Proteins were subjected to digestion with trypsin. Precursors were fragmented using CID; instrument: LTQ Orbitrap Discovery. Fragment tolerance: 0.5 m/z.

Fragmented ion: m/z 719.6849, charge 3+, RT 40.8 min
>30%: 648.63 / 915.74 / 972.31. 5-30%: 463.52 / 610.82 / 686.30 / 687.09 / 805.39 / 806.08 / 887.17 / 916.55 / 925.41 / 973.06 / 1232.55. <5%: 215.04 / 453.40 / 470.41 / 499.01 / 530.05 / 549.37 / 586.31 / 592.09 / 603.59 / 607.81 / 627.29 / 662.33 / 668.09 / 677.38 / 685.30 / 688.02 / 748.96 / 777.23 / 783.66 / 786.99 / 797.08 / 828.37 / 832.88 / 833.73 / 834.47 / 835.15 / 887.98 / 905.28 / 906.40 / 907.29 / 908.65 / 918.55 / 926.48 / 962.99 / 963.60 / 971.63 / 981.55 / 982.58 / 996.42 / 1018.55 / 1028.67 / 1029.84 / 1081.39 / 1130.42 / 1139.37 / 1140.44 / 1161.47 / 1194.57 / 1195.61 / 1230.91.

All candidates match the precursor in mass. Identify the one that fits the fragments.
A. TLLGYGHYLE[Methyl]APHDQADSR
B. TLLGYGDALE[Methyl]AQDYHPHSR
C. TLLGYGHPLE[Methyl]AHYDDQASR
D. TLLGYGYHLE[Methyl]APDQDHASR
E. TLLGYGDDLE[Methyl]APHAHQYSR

TLLGYGYHLE[Methyl]APDQDHASR, candidate D. b and y ions matched in the spectrum: 19 for A, 8 for B, 8 for C, 21 for D and 9 for E.

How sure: 90%
Annotation:
ion	m/z
b2+	215.04
y4+	470.41
y9++	499.01
y16+++	610.82
y17+++	648.63
y18+++ or y12-H2O++	686.30
y14++	805.39
y15++	887.17
y16-H2O++	906.40
y16++	915.74
y8+	925.41
y8+ M+1	926.48
y17-H2O++	962.99
y17++	972.31
y9+	996.42
b9+	1018.55
b11+	1232.55